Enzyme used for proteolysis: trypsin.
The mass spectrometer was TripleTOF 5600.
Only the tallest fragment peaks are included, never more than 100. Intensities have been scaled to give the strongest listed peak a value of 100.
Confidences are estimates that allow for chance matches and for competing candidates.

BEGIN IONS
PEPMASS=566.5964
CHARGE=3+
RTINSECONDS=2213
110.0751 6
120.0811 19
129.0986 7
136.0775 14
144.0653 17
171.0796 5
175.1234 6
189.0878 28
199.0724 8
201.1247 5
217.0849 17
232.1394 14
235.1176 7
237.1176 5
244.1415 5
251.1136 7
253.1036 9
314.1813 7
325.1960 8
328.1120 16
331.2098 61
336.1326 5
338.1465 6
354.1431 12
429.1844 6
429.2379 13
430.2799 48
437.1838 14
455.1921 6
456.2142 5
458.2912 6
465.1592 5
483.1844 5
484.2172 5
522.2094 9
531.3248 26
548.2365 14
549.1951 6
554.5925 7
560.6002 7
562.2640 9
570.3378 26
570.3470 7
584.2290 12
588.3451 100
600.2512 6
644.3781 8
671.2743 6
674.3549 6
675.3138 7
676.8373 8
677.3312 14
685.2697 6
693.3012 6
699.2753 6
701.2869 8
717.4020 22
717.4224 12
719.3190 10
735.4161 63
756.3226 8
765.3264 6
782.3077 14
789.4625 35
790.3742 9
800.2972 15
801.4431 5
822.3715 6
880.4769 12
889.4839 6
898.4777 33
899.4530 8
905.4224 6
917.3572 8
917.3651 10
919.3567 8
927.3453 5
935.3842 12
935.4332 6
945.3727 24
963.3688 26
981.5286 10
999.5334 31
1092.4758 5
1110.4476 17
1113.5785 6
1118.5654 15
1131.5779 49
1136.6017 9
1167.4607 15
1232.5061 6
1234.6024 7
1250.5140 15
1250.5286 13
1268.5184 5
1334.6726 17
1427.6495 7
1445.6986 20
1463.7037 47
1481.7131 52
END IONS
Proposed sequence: DTETDHTYFGTVVGR
Match confidence: 0.99
Mods: none | Matched intensity: 63% | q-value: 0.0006 | Precursor neutral mass: 1696.767 Da | Order not shown by the fragments: D1-T2, T4-D5, G14-R15
Fragment annotation: 120.0811: immonium F, 136.0775: immonium Y, 189.0878: a2, 199.0724: b2-H2O, 201.1247: internal TV, 217.0849: b2, 232.1394: y2, 314.1813: y3-NH3, 328.1120: b3-H2O, 331.2098: y3, 336.1326: internal TDH-H2O, 354.1431: internal TDH, 430.2799: y4, 455.1921: internal TDHT, 483.1844: internal ETDH, 531.3248: y5, 560.6002: precursor-H2O 3+, 570.3378: y6-H2O, 584.2290: b10 2+, 588.3451: y6, 676.8373: y12 2+, 717.4020: y7-H2O, 735.4161: y7, 782.3077: b7-H2O, 800.2972: b7, 880.4769: y8-H2O, 898.4777: y8, 945.3727: b8-H2O, 963.3688: b8, 981.5286: y9-H2O, 999.5334: y9, 1110.4476: b9, 1118.5654: y10-H2O, 1136.6017: y10, 1167.4607: b10, 1234.6024: y11-NH3, 1250.5140: b11-H2O, 1268.5184: b11, 1334.6726: y12-H2O, 1463.7037: y13-H2O, 1481.7131: y13